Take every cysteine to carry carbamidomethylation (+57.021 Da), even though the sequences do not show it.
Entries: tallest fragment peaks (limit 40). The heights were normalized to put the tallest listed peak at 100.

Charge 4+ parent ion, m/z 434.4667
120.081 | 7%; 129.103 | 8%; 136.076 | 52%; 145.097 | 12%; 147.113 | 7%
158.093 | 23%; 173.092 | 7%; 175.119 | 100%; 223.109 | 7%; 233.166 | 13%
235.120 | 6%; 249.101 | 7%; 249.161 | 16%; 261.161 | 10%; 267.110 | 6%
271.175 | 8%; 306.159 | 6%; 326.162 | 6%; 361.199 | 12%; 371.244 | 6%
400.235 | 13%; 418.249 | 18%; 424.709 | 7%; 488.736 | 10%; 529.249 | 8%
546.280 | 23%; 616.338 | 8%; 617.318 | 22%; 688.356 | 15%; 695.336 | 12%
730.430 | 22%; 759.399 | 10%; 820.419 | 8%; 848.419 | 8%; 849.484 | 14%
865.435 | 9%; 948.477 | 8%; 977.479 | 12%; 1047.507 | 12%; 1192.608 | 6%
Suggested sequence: YIEHPAHQAAAGQWR, probability 99%
Formula: C78H111N25O21
Calculated monoisotopic mass: 1733.8386 Da
Intensity explained: 64%
Protein: Stress responsive A/B Barrel Domain protein (SRIMR7_18470, A0ABY3Z1E7)
Observed mass: 1733.838 Da
Order not fixed by the main ion series: Y1-H4, P5-H7, G12-Q13
Fragment matches:
175.119 y1
361.199 y2
546.280 y4
617.318 y5
688.356 y6
759.399 y7
1192.608 y11
848.419 b7
424.709 b7++
488.736 b8++
326.162 b8+++
1047.507 b9
158.093 y1-NH3
529.249 y4-NH3
249.161 a2
820.419 a7
235.120 internal-HP
249.101 internal-EH-H2O
267.110 internal-EH
306.159 internal-HPA
136.076 Y immonium

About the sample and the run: Organism(s): Streptomyces rimosus subsp. rimosus. Experimental condition: material: cells. The protease here was trypsin. Acquisition was done on Q Exactive HF. These are deconvoluted peaks, so an ion of higher charge, the precursor included, can appear at its 1+ m/z.